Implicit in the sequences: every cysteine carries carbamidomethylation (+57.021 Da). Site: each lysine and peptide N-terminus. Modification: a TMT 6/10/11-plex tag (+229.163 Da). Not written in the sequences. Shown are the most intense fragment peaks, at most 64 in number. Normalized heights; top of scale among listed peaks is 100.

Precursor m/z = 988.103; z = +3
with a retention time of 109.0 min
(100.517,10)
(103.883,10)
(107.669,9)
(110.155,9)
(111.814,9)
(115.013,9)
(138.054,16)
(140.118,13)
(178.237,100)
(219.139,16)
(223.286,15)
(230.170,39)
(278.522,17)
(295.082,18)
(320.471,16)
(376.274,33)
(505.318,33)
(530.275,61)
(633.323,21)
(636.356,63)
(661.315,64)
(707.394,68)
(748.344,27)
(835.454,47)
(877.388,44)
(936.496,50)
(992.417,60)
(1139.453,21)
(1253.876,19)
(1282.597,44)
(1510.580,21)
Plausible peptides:
1) NADMSEDM(+15.99)QQDAVDCATQAMEK	99%
Modified residues: oxidation on M8 | Molecular formula: C111[13C]8H194N30[15N]2O47S4 | Bond coverage: 14 of 21 | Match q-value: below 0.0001 | Protein match: Dynein light chain (A0ABI7ZLH7) | Position in protein: 164-185 | Taxon: Felis catus | Precursor neutral mass: 2961.287 Da | Residues the ladder does not order: N1-D3, Q9-D11, A12-V13, D14-A16
Annotation:
whole tag: 230.170
y_1: 376.274
y_2: 505.318
b_3: 530.275
a_4: 633.323
y_3: 636.356
b_4: 661.315
y_4: 707.394
b_5: 748.344
y_5: 835.454
b_6: 877.388
y_6: 936.496
b_7: 992.417
b_8: 1139.453
y_9: 1282.597
b_11: 1510.580

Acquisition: Biological source: Felis catus. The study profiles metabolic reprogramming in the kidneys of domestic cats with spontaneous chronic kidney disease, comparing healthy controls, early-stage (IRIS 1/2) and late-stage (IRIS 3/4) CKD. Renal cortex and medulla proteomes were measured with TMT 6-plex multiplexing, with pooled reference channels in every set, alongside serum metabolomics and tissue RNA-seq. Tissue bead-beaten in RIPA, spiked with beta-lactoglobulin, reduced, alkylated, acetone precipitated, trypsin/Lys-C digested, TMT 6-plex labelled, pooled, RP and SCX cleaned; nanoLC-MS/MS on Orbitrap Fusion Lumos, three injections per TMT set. Experimental condition: material: kidney cortex. Enzymatic digestion was performed using trypsin. The data come from Orbitrap Fusion Lumos.